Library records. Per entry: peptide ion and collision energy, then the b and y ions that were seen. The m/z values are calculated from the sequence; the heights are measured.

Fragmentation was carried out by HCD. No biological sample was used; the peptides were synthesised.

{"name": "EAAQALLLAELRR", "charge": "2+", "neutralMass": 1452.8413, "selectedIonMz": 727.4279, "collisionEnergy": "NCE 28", "peak_list": {"175.119": [519, "y1"],"201.087": [70, "b2"],"444.304": [250, "y3"],"471.220": [160, "b5"],"527.840": [80, "y9^2"],"584.304": [180, "b6"],"644.384": [60, "y5"],"662.907": [999, "y12^2"],"697.388": [150, "b7"],"757.468": [210, "y6"],"870.552": [220, "y7"],"983.636": [90, "y8"],"1054.673": [80, "y9"],"1279.737": [519, "b12"]}}

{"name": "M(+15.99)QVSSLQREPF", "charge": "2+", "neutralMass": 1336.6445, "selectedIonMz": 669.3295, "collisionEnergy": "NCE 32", "peak_list": {"166.086": [40, "y1"],"263.139": [290, "y2"],"276.101": [450, "b2"],"375.170": [360, "b3"],"462.202": [30, "b4"],"538.264": [30, "b9^2"],"548.283": [130, "y4"],"586.790": [20, "b10^2"],"676.341": [180, "y5"],"789.425": [130, "y6"],"876.457": [260, "y7"],"946.477": [60, "b8"],"963.489": [999, "y8"],"1062.558": [450, "y9"],"1075.520": [80, "b9"],"1190.616": [30, "y10"]}}

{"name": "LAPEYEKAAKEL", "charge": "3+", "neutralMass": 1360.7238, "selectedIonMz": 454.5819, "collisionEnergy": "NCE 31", "peak_list": {"132.102": [80, "y1"],"185.128": [450, "b2"],"261.145": [40, "y2"],"266.160": [20, "y5^2"],"330.208": [20, "y6^2"],"389.239": [110, "y3"],"451.735": [140, "b8^2"],"460.277": [90, "y4"],"476.261": [130, "y8^2"],"487.253": [120, "b9^2"],"531.314": [120, "y5"],"540.782": [130, "y9^2"],"589.309": [999, "y10^2"],"615.822": [20, "b11^2"],"624.827": [150, "y11^2"],"659.409": [100, "y6"],"788.451": [60, "y7"],"902.462": [10, "b8"],"951.515": [170, "y8"],"1080.557": [80, "y9"]}}

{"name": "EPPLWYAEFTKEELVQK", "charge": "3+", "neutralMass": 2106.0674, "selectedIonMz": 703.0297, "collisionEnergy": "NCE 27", "peak_list": {"147.113": [60, "y1"],"227.103": [50, "b2"],"275.171": [80, "y2"],"374.240": [40, "y3"],"437.256": [10, "y7^2"],"487.324": [40, "y4"],"487.779": [20, "y8^2"],"561.314": [60, "y9^2"],"616.366": [30, "y5"],"625.835": [60, "y10^2"],"661.354": [250, "y11^2"],"742.885": [999, "y12^2"],"745.409": [60, "y6"],"835.925": [589, "y13^2"],"873.504": [30, "y7"],"892.467": [130, "y14^2"],"940.993": [500, "y15^2"],"974.552": [40, "y8"],"1121.620": [40, "y9"],"1250.663": [30, "y10"],"1321.700": [30, "y11"],"1484.763": [20, "y12"]}}

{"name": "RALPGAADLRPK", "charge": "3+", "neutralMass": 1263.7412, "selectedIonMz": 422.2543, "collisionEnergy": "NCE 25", "peak_list": {"147.113": [30, "y1"],"219.645": [50, "b4^2"],"228.146": [20, "b2"],"244.166": [90, "y2"],"248.156": [60, "b5^2"],"257.179": [300, "y4^2"],"283.674": [140, "b6^2"],"314.692": [130, "y5^2"],"319.193": [40, "b7^2"],"341.230": [390, "b3"],"350.211": [470, "y6^2"],"385.730": [140, "y7^2"],"400.267": [140, "y3"],"462.767": [110, "y9^2"],"495.304": [999, "b5"],"511.299": [180, "b10^2"],"513.351": [450, "y4"],"559.825": [20, "b11^2"],"566.341": [949, "b6"],"628.378": [719, "y5"],"637.378": [80, "b7"],"699.415": [380, "y6"],"752.405": [180, "b8"],"770.452": [60, "y7"],"827.473": [100, "y8"]}}

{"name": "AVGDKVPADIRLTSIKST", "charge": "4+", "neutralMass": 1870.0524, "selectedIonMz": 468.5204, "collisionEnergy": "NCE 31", "peak_list": {"120.066": [110, "y1"],"171.113": [290, "b2"],"207.098": [170, "y2"],"228.134": [20, "b3"],"335.193": [130, "y3"],"343.161": [20, "b4"],"434.586": [130, "y12^3"],"448.277": [20, "y4"],"471.256": [50, "b5"],"509.816": [420, "y9^2"],"510.307": [240, "y14^3"],"535.309": [30, "y5"],"548.649": [20, "y15^3"],"555.661": [20, "b16^3"],"567.330": [90, "y10^2"],"567.656": [350, "y16^3"],"570.325": [70, "b6"],"600.679": [80, "y17^3"],"602.848": [140, "y11^2"],"636.356": [20, "y6"],"651.375": [999, "y12^2"],"700.909": [160, "y13^2"],"764.956": [20, "y14^2"],"1018.626": [20, "y9"]}}

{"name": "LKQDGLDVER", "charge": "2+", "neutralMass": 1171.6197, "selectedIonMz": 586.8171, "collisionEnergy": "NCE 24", "peak_list": {"175.119": [40, "y1"],"242.186": [430, "b2"],"304.162": [20, "y2"],"370.245": [150, "b3"],"403.230": [100, "y3"],"466.228": [50, "y8^2"],"485.272": [140, "b4"],"518.257": [70, "y4"],"530.275": [380, "y9^2"],"631.341": [30, "y5"],"655.377": [40, "b6"],"688.362": [210, "y6"],"770.404": [90, "b7"],"803.389": [310, "y7"],"931.448": [999, "y8"],"998.515": [40, "b9"]}}